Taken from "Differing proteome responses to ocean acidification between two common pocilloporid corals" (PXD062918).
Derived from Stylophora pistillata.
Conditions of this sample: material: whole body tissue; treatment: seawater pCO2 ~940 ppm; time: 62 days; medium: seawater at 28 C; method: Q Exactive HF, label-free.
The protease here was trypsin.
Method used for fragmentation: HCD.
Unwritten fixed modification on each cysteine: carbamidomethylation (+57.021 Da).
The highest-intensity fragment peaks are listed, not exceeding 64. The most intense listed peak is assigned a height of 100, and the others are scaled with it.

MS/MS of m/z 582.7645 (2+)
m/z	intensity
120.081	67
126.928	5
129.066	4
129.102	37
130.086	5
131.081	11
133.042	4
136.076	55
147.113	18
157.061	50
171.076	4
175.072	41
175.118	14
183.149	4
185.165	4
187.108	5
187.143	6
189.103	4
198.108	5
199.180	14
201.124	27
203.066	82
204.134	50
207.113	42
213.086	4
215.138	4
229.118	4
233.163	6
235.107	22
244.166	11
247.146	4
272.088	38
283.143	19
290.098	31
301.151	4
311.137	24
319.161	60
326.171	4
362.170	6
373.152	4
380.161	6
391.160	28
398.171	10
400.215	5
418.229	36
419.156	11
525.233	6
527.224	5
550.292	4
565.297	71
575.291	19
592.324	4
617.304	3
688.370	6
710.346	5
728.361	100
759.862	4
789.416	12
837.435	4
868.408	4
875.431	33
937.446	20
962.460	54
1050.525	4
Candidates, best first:
- SDSFYFVDGK, 99%
PTMs: none; Monoisotopic mass: 1163.5135 Da; Error: +0.8 ppm; Share of listed intensity explained: 75%; Protein's organism: Stylophora pistillata; Residues whose order the peaks leave open: S1-D2
Fragment assignments: 147.113 y(1); 204.134 y(2); 319.161 y(3); 418.229 y(4); 565.297 y(5); 728.361 y(6); 875.431 y(7); 962.460 y(8); 203.066 b(2); 290.098 b(3); 129.102 y(1)-H2O; 130.086 y(1)-NH3; 187.108 y(2)-NH3; 301.151 y(3)-H2O; 400.215 y(4)-H2O; 710.346 y(6)-H2O; 272.088 b(3)-H2O; 419.156 b(4)-H2O; 175.072 a(2); 207.113 SF-CO internal; 235.107 SF internal; 247.146 FV internal; 283.143 FY-CO internal; 311.137 FY internal; 362.170 FVD internal; 380.161 SFY-H2O internal; 398.171 SFY internal; 525.233 YFVD internal; 120.081 Imm-F; 136.076 Imm-Y